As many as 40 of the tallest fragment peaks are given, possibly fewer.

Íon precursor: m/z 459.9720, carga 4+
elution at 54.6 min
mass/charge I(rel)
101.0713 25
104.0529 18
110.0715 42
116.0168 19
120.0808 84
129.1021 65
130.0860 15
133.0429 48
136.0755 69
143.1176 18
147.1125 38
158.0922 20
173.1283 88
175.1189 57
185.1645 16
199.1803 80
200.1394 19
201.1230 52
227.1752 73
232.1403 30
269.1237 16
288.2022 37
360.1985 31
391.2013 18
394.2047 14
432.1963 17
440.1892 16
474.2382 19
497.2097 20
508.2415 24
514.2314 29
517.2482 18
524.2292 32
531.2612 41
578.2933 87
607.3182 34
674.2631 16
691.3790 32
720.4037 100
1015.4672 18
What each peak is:
| m/z | ion |
|---|---|
| 175.1189 | y1+ +R |
| 232.1403 | y2+ +G |
| 360.1985 | y3+ +Q |
| 474.2382 | y4+ +N |
| 531.2612 | y5+ +G |
| 517.2482 | b8++ |
| 158.0922 | y1-NH3+ |
| 514.2314 | y5-NH3+ |
| 674.2631 | y6-NH3+ |
| 508.2415 | b8-H2O++ |
| 101.0713 | imm. Q |
| 110.0715 | imm. H |
| 120.0808 | imm. F |
| 133.0429 | imm. C(cam) |
| 136.0755 | imm. Y |
Putative peptide: YFHHFTLSLC(cam)GNQGR (confidence 90%)
Mods: carbamidomethylation on C10
Precursor mass error: +3.4 ppm
Source protein: Endosome/lysosome-associated apoptosis and autophagy regulator 1 (ELAPOR1, Q6UXG2)
Location: 695-709
Protein's organism: Homo sapiens
Measured neutral mass: 1835.859 Da
Order not shown by the fragments: Y1-S8, L9-C10

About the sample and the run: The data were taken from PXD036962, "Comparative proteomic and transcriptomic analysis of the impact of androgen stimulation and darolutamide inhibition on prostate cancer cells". The sample material stems from Homo sapiens. Experimental condition: strain: VCaP; material: prostate cancer cell line. Protease for the digest: trypsin. Instrument = Q Exactive Plus; fragmentation = HCD.